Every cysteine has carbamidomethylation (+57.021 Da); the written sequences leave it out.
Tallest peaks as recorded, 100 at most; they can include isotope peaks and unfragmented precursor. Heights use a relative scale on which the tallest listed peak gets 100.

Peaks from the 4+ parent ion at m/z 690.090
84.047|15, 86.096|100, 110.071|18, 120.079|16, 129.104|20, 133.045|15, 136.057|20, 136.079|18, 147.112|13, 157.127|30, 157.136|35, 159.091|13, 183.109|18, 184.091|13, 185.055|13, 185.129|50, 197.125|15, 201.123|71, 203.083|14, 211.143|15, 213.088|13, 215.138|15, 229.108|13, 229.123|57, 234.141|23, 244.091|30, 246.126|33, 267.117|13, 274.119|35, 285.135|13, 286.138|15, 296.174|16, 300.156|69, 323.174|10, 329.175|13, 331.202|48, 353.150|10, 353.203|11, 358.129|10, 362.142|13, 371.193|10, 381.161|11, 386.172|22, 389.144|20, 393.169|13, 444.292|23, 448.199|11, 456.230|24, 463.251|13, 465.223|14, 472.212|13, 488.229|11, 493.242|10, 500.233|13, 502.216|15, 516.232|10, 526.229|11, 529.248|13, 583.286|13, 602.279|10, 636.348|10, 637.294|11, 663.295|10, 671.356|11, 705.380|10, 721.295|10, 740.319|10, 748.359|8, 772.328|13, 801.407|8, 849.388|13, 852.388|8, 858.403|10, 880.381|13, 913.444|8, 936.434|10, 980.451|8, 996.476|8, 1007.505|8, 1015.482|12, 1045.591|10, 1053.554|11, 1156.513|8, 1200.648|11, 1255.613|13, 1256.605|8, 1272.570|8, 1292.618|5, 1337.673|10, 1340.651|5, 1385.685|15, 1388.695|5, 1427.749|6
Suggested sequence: ALDIAGDICIYTNHFHTIEELPSK
Probability correct: 90%
Mods: only the fixed ones
Bonds covered: 8 of 23
Protein's organism: Klebsiella pneumoniae
Residues the ladder does not order: A1-L2, I4-N13, H16-L21
Interpreted peaks:
ion	m/z
imm L/I	86.10
imm H	110.07
imm F	120.08
y1	147.11
a2	157.14
b2	185.13
y2	234.14
int. AGD	244.09
int. GDI	286.14
b3	300.16
y3	331.20
y22^3	858.40
y9	1053.55
y10	1200.65
y11	1337.67

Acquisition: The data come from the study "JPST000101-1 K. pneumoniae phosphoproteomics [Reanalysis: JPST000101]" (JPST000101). Sample source (organism): Klebsiella pneumoniae. Experimental condition: extract: phosphopeptide enrichment. The proteins underwent trypsin digestion. Spectra from TripleTOF 5600.